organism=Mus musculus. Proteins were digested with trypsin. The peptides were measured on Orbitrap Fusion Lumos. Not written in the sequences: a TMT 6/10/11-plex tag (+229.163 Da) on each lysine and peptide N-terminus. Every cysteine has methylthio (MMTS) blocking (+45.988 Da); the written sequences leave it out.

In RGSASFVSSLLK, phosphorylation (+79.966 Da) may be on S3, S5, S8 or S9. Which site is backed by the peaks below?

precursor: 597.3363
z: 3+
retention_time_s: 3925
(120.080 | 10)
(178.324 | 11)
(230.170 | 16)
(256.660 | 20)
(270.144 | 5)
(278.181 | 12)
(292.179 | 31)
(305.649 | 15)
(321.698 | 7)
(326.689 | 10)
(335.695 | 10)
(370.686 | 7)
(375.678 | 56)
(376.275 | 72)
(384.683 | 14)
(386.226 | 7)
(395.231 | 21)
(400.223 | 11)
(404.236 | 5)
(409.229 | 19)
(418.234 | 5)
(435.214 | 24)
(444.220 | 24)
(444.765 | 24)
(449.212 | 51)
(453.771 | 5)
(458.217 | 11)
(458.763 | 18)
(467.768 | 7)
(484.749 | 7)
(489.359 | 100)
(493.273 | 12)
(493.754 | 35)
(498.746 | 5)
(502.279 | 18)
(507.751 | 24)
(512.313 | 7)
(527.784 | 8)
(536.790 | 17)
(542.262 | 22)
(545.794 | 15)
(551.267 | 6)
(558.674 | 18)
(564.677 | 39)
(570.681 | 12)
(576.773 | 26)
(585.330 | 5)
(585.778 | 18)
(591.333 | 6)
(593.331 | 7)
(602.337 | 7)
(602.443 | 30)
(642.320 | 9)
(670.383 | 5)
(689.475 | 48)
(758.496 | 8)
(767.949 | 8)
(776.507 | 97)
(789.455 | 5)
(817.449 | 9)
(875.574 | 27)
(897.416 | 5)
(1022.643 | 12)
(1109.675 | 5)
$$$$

The modification must be on S3, not on S5, to fit b3^2 at 305.649 and y8 at 1109.675. Fits S3, not S8: b7^2 at 507.751, y5 at 776.507 and y6 at 875.574. y4 at 689.475, y5 at 776.507 and y6 at 875.574: consistent with S3, not with S9. The modified residue is S3: RGS(+79.97)ASFVSSLLK.

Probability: 99%
Fragment ions: y1 = 376.275; y2 = 489.359; y3 = 602.443; y4 = 689.475; y5 = 776.507; y6 = 875.574; y7 = 1022.643; y8 = 1109.675; b3^2 = 305.649; b5^2 = 384.683; b6^2 = 458.217; b7^2 = 507.751; b8^2 = 551.267; y5-H2O = 758.496; b3-H3PO4 = 512.313; b3-H3PO4^2 = 256.660; b4-H3PO4^2 = 292.179; b5-H3PO4 = 670.383; b5-H3PO4^2 = 335.695; b5-H2O^2 = 375.678; b6-H3PO4 = 817.449; b6-H2O = 897.416; b6-H3PO4^2 = 409.229; b6-H2O^2 = 449.212; b7-H3PO4^2 = 458.763; b7-H2O^2 = 498.746; b8-H3PO4^2 = 502.279; b8-H2O^2 = 542.262; b9-H3PO4^2 = 545.794; b9-H2O^2 = 585.778; b10-H3PO4^2 = 602.337; b10-H2O^2 = 642.320; p-H3PO4^3 = 564.677; p-H2O^3 = 591.333; Imm-F = 120.080; intact tag = 230.170